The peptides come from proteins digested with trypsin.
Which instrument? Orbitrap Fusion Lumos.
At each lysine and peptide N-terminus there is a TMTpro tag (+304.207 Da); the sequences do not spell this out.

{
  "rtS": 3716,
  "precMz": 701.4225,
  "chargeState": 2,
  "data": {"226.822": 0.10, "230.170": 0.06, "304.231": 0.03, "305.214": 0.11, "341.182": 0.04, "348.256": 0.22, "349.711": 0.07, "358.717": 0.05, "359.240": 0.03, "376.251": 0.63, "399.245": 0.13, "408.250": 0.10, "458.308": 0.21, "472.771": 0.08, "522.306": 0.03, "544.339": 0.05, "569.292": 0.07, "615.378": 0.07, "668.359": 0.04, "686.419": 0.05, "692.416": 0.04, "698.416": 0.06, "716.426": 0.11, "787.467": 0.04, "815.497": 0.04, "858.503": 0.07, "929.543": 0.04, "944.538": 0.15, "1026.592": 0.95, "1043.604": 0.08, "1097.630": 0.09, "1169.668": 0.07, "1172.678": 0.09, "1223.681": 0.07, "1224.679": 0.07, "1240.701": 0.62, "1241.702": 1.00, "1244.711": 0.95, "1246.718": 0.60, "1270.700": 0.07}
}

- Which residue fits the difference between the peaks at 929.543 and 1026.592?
  Observed 97.049, residue mass 97.053, matched to proline (P).

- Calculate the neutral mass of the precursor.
  Using (m/z − 1.00728) × 2, the mass is 1400.830 Da.

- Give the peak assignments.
  305.214	intact tag
341.182	internal PAAT
348.256	a1
359.240	y3
376.251	b1
458.308	y4
544.339	b3
569.292	internal PAATVE
615.378	b4
686.419	y6
692.416	precursor-H2O++
698.416	b5-H2O
716.426	b5
787.467	y7
815.497	b6
858.503	y8
929.543	y9
944.538	b7
1026.592	y10
1043.604	b8

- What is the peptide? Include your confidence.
  APAATVEVLAR (confidence 0.99)

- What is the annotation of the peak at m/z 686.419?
  m/z 686.419 represents y6, namely the last 6 residues (VEVLAR), charge 1+.

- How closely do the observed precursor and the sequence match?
  Against the calculated m/z of 701.4229, the error is -0.5 ppm.

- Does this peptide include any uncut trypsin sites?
  None present.